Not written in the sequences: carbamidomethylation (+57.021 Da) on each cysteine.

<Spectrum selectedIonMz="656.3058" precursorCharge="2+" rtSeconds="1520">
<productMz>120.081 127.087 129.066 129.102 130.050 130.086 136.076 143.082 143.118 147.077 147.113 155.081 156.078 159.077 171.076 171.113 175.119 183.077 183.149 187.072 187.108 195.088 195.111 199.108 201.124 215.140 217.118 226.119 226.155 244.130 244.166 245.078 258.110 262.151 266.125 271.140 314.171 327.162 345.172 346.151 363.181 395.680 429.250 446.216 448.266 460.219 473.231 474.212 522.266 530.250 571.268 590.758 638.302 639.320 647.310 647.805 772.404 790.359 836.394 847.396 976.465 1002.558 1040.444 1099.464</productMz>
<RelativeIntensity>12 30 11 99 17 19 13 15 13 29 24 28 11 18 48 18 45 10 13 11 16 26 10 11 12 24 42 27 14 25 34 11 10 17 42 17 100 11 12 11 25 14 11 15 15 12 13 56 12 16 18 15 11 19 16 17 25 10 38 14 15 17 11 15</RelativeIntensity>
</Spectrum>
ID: IGTGM(ox)GEQM(ox)LSR
Match probability: 0.99
PTMs: oxidation on M5 and oxidation on M9; Chemical formula: C51H90N16O20S2; Monoisotopic mass: 1310.5959 Da; Mass error: +0.9 ppm; Share of listed intensity explained: 16%; Cleavages seen: 6 of 11; Order taken from the database: I1-G2, G4-M5, G6-Q8, M9-L10
Explained peaks:
143.118 a(2)
171.113 b(2)
175.119 y(1)
244.166 a(3)
262.151 y(2)
522.266 y(4)
590.758 y(11)-H2O^2
647.310 p-H2O^2
836.394 y(7)
1040.444 y(9)

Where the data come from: Source species: Sporothrix sp. Peptides were produced with trypsin as the protease. Peptides were fragmented with HCD and the spectra were recorded on Orbitrap Exploris 480.